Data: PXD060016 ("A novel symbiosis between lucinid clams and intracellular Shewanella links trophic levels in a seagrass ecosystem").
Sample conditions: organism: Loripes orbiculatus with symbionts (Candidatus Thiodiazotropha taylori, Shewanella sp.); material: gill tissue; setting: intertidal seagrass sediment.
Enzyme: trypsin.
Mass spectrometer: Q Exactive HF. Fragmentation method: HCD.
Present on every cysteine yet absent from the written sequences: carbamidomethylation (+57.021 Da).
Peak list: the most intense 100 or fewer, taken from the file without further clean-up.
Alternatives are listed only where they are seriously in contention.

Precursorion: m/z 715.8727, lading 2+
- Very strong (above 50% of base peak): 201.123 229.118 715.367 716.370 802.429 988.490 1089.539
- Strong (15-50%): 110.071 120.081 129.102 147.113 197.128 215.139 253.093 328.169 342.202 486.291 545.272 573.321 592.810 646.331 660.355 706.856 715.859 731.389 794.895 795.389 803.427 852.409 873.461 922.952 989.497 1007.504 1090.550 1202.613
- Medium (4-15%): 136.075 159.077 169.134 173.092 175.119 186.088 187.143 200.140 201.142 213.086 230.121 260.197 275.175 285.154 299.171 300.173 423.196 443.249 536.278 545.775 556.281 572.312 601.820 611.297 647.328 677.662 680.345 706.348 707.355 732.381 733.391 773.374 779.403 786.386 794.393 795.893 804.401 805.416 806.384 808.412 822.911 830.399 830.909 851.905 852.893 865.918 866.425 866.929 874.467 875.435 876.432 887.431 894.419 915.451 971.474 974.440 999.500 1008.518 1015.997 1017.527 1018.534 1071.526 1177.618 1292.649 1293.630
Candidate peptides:
* DILTN[Deamidated]AAASSPELK (prob. 99%)
Chemical formula: C61H103N15O24
Theoretical neutral mass: 1429.7300 Da
Bond coverage: 11 of 13
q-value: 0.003
Neutral mass: 1429.731 Da
Ions assigned: 129.10 (y1-H2O), 147.11 (y1), 159.08 (AS internal), 187.14 (LT-CO internal), 197.13 (LT-H2O internal), 201.12 (a2), 215.14 (LT internal), 229.12 (b2), 230.12 (b2+i), 260.20 (y2), 342.20 (b3), 443.25 (b4), 486.29 (y4), 545.27 (y11²⁺), 545.78 (y11²⁺+i), 573.32 (y5), 592.81 (y12-H2O²⁺), 601.82 (y12²⁺), 611.30 (b6-H2O), 660.36 (y6), 731.39 (y7), 802.43 (y8), 803.43 (y8+i), 873.46 (y9), 874.47 (y9+i), 971.47 (y10-NH3), 988.49 (y10), 989.50 (y10+i), 1071.53 (y11-H2O), 1089.54 (y11), 1090.55 (y11+i), 1202.61 (y12)